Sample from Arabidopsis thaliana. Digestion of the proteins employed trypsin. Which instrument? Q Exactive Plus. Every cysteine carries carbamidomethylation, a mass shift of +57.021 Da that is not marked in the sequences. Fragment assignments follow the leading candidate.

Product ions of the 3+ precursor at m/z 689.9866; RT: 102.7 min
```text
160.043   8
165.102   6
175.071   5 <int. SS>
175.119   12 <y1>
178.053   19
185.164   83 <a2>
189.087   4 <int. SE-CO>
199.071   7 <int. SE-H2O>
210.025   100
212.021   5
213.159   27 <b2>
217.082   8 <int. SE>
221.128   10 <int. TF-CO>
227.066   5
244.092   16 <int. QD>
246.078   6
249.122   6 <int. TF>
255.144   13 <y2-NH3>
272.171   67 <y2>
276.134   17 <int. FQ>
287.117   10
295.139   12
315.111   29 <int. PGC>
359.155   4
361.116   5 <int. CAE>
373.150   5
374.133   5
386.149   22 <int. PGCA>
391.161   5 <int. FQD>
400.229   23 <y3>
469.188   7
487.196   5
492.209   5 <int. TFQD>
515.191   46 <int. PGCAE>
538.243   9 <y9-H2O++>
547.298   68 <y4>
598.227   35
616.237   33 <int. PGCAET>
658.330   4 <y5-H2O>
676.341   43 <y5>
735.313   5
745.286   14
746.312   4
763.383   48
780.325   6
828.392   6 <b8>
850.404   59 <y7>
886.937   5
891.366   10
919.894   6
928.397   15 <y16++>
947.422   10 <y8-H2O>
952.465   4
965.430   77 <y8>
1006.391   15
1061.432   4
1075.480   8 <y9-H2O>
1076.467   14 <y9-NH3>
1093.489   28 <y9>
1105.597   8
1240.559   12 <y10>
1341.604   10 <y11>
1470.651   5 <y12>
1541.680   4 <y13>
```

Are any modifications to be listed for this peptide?
Negative.

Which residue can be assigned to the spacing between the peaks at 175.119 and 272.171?
Subtraction gives 97.052, which matches the residue mass of proline (P) (97.053).

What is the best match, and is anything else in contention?
VIPGCAETFQDSSEFQPR
P(correct): 99%

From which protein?
12S seed storage protein CRA1 (CRA1, P15455), residues 108 to 125 (other genes whose proteins hold it: 5).

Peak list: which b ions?
b2 and b8.

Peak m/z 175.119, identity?
The signal at m/z 175.119 is annotated y1: the last residue (R), charge 1+.